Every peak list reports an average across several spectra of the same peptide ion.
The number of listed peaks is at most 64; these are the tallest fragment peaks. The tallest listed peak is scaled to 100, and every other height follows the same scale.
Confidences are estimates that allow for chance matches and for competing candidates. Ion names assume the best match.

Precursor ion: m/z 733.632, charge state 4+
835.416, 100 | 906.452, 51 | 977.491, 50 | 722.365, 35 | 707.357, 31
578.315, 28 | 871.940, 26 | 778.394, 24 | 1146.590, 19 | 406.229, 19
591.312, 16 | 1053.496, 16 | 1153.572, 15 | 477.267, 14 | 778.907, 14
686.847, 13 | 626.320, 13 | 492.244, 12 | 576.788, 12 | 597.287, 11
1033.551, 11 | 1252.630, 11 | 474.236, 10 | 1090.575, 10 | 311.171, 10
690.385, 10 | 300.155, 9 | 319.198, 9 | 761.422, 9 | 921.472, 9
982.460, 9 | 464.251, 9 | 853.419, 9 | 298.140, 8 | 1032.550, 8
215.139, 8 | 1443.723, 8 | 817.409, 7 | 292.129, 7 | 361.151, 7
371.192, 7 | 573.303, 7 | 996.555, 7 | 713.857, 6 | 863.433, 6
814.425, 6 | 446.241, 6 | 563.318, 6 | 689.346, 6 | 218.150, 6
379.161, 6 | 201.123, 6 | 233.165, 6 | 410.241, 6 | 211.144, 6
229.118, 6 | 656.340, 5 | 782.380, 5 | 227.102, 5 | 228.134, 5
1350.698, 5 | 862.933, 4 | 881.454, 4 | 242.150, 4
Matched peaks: 218.150 y2, 319.198 y3, 406.229 y4, 477.267 y5, 578.315 y6, 707.357 y7, 778.394 y8, 835.416 y9, 906.452 y10, 977.491 y11, 1090.575 y12, 292.129 b3, 379.161 b4, 492.244 b5, 591.312 b6, 690.385 b7, 761.422 b8, 1032.550 b10, 1146.590 b11, 686.847 b13^2+, 1443.723 b14, 722.365 b14^2+, 778.907 b15^2+, 814.425 b16^2+, 871.940 b17^2+, 921.472 b18^2+, 201.123 y2-NH3, 689.346 y7-H2O, 817.409 y9-H2O, 361.151 b4-H2O, 474.236 b5-H2O, 573.303 b6-H2O, 713.857 b14-NH3^2+, 862.933 b17-H2O^2+, 863.433 b17-NH3^2+, 464.251 a5, 563.318 a6, 227.102 int(PE), 298.140 int(PEA), 300.155 int(IAD), 371.192 int(AIAD), 597.287 int(PEAIAD)
ID: AGYSLVVADRNPEAIADVIAAGAETASTAK
Match probability: 0.99
Modifications: none; Elemental formula: C126H207N35O45; Backbone bonds with an ion: 24 of 29; Source protein: 2-hydroxy-3-oxopropionate reductase (garR, P0ABQ2); Order not fixed by the main ion series: A1-Y3, D9-R10, P12-E13, A29-K30

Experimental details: Sample origin: Escherichia coli. The spectra were recorded with HCD fragmentation.